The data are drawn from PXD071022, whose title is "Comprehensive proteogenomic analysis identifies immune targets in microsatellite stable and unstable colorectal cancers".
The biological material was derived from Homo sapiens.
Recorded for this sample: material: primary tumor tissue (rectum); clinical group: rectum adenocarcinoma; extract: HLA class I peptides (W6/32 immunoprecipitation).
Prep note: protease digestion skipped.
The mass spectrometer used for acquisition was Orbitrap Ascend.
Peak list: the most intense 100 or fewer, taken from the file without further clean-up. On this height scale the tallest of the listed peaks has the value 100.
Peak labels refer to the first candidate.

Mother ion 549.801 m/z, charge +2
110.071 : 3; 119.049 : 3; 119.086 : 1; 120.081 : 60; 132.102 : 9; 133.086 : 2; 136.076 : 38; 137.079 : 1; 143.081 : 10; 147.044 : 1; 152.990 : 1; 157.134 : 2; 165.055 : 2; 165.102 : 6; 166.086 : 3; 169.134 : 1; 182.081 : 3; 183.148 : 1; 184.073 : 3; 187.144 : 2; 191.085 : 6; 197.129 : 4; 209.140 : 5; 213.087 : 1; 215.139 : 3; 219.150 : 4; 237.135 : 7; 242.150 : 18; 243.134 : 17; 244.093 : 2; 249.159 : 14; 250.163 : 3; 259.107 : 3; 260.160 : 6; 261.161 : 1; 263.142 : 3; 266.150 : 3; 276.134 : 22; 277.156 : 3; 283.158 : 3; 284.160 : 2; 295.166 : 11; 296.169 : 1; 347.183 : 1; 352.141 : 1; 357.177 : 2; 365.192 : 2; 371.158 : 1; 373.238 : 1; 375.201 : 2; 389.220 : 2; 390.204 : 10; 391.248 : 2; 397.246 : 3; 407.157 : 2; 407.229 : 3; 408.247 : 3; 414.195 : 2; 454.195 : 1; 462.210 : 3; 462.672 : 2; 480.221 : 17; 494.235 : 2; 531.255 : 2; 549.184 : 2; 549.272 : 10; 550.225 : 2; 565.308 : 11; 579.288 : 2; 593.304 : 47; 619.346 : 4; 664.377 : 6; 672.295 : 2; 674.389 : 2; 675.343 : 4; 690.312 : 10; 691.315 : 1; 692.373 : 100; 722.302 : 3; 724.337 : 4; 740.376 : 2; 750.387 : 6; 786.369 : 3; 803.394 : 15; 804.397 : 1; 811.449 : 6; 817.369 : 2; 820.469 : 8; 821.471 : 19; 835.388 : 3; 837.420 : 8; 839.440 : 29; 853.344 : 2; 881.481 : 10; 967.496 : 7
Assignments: y(1) +L (132.102); y(2) +Q (260.160); y(3) +F (407.229); b(2) +HV (237.135); b(3) +Q (365.192); b(4) +D (480.221); b(5) +I (593.304); b(6) +V (692.373); b(7) +F (839.440); b(8) +Q (967.496); y(2)-H2O (242.150); y(2)-NH3 (243.134); y(3)-H2O (389.220); y(3)-NH3 (390.204); b(3)-H2O (347.183); b(4)-H2O (462.210); b(6)-NH3 (675.343); a(2) (209.140); a(5) (565.308); a(6) (664.377); a(7) (811.449); internal-QD (244.093); internal-FQ (276.134); internal-QDI (357.177); internal-VFQ (375.201); immonium H (110.071); immonium F (120.081); y(2) isotope (261.161)
Peptide: HVQDIVFQL 0.99
PTMs: none | Monoisotopic mass: 1097.5869 Da | Backbone bonds with an ion: 7 of 8 | From protein: PRKCA-binding protein (PICK1, Q9NRD5) | Protein's organism: Homo sapiens | Measured neutral mass: 1097.587 Da | Order not fixed by the main ion series: H1-V2